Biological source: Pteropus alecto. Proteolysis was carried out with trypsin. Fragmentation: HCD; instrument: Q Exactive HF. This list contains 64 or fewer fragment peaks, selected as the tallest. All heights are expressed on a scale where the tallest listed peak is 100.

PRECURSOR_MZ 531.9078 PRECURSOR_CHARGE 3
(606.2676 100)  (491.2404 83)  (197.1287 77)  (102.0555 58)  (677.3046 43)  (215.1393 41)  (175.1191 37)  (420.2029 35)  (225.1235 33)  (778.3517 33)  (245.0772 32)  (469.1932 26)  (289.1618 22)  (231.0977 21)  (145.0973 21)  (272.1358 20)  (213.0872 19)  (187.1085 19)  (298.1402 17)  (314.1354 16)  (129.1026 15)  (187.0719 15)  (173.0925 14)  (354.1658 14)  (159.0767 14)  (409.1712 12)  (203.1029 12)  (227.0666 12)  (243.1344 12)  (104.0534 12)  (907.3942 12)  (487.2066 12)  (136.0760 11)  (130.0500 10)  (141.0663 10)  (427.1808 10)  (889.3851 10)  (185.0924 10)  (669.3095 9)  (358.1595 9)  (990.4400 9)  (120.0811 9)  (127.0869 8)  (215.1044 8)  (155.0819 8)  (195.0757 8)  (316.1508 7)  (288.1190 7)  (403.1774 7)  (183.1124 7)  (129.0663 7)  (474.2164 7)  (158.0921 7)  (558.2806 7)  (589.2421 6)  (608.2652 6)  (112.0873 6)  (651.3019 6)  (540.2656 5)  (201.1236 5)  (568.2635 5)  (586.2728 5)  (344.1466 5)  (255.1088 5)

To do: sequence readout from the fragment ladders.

Since the precursor at m/z 531.9078 has charge 3+, its neutral mass is 1592.702 Da.

Reading from the C-terminal end, the y series starts at water plus a proton (19.018):
y1 175.1191: +156.1013 = R
y2 289.1618: +114.0427 = N
y3 420.2029: +131.0411 = M
y4 491.2404: +71.0375 = A
y5 606.2676: +115.0272 = D
y6 677.3046: +71.0370 = A
y7 778.3517: +101.0471 = T
y8 907.3942: +129.0425 = E
Delta mass, final y ion to intact peptide (MH+): 686.31 = a gap (residues unknown)

For the b series, read from the N-terminus and start from a proton (1.007):
b2 243.1344: +242.1271 = a gap (could be E + L/I, or K + N, in either order)
b4 487.2066: +244.0722 = a gap (could be D + E, or M(+15.99) + P, in either order)
b5 586.2728: +99.0662 = V

From b 586.2728, y 907.3942 and the neutral mass: 101.05 = T

From these steps alone: <242.1271><244.0722>VTETADAMNR.

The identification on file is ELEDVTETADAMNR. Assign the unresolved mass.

242.1271: EL, 242.127 by calculation
244.0722: ED, 244.070 by calculation
The peptide's calculated mass is 1592.699 Da.

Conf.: 99%
Interpreted peaks: 606.2676 [y5], 491.2404 [y4], 102.0555 [a1], 677.3046 [y6], 215.1393 [a2], 175.1191 [y1], 420.2029 [y3], 225.1235 [b2-H2O], 778.3517 [y7], 245.0772 [internal ED], 469.1932 [b4-H2O], 289.1618 [y2], 231.0977 [internal TE], 145.0973 [internal TA-CO], 272.1358 [y2-NH3], 213.0872 [internal TE-H2O], 187.1085 [internal DV-CO], 298.1402 [internal DVT-H2O], 187.0719 [internal AD], 173.0925 [internal TA], 354.1658 [b3-H2O], 159.0767 [internal AD-CO], 203.1029 [internal TE-CO], 227.0666 [internal ED-H2O], 243.1344 [b2], 104.0534 [Imm-M], 907.3942 [y8], 487.2066 [b4], 889.3851 [y8-H2O], 669.3095 [b6-H2O], 358.1595 [internal LED], 990.4400 [y9-H2O], 215.1044 [internal DV], 155.0819 [internal TA-H2O], 316.1508 [internal DVT], 288.1190 [internal TAD], 403.1774 [y3-NH3], 183.1124 [internal VT-H2O], 474.2164 [y4-NH3], 158.0921 [y1-NH3], 558.2806 [a5], 589.2421 [y5-NH3], 112.0873 [Imm-R-NH3], 201.1236 [internal VT], 568.2635 [b5-H2O], 586.2728 [b5], 344.1466 [internal EDV]